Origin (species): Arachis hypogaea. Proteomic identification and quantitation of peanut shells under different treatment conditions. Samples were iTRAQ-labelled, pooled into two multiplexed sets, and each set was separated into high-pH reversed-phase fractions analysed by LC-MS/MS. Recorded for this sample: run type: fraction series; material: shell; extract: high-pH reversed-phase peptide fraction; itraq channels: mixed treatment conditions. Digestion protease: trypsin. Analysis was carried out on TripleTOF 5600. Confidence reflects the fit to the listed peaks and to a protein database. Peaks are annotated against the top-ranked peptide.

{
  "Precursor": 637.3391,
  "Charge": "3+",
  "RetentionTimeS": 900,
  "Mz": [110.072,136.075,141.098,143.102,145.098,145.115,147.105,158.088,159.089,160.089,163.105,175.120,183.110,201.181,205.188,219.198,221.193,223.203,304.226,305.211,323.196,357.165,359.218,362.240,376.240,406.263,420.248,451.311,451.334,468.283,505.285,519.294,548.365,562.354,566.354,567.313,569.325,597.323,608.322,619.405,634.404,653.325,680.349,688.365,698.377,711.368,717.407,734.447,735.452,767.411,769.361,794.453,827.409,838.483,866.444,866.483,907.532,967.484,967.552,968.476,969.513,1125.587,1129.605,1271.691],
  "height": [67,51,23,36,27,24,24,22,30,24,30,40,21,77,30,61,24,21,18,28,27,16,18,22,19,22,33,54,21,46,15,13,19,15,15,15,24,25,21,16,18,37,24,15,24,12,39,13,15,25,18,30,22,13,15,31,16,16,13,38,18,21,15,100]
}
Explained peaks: {"451.311": "y1 +K[iTRAQ8plex]", "566.354": "y2 +D", "794.453": "y4 +DI", "907.532": "y5 +I", "468.283": "b1 +[iTRAQ8plex]-Y", "597.323": "b2 +E", "698.377": "b3 +T", "866.444": "b5 +PA", "680.349": "b3-H2O", "569.325": "a2", "110.072": "imm. H", "136.075": "imm. Y", "305.211": "tag ion"}
Candidates, best first:
  [iTRAQ8plex]-YETPAHIDIDK[iTRAQ8plex] 0.99
Chemical formula: C72[13C]14H136N20[15N]2O26; Calculated mass: 1909.0407 Da; Error: -23.6 ppm; Intensity explained: 24%; Bonds covered: 8 of 10; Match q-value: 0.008; Stretches of unproven order: P4-A5, D8-I9